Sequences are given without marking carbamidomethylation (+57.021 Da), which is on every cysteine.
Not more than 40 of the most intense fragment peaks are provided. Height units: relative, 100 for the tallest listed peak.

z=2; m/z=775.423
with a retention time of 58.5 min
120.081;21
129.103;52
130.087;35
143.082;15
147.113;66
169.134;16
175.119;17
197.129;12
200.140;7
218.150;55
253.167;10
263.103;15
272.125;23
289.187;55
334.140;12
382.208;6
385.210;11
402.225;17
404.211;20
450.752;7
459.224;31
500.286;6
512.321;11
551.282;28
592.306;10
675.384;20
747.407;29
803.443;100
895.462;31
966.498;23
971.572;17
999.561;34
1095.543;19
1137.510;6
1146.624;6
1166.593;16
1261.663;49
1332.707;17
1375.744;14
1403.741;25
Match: LREIYQPVFDAAK 99%
PTMs: none
Chemical formula: C72H112N18O20
Explained intensity: 84%
Bonds covered: 9 of 12
Organism: Paracoccus denitrificans
Precursor neutral mass: 1548.831 Da
Annotation: 147.113 y1 +K; 218.150 y2 +A; 289.187 y3 +A; 404.211 y4 +D; 551.282 y5 +F; 747.407 y7 +PV; 512.321 b4; 675.384 b5 +Y; 803.443 b6 +Q; 402.225 b6^2; 450.752 b7^2 +P; 999.561 b8 +V; 500.286 b8^2; 1146.624 b9 +F; 1261.663 b10 +D; 1332.707 b11 +A; 1403.741 b12 +A; 129.103 y1-H2O; 130.087 y1-NH3; 200.140 y2-H2O; 253.167 b2-NH3; 382.208 b3-NH3; 971.572 a8; 1375.744 a12; 143.082 int(AA); 169.134 int(PV-CO); 197.129 int(PV); 263.103 int(FD); 334.140 int(FDA); 459.224 int(PVFD); 120.081 immonium F

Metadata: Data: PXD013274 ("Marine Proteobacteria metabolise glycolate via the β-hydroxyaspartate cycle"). The material is from Paracoccus denitrificans PD1222. Sample details: strain: PD1222; material: cells; time: mid-exponential phase; extract: SDS lysate, tryptic peptides (SP3). Proteins were digested with trypsin. Instrument used: Q Exactive.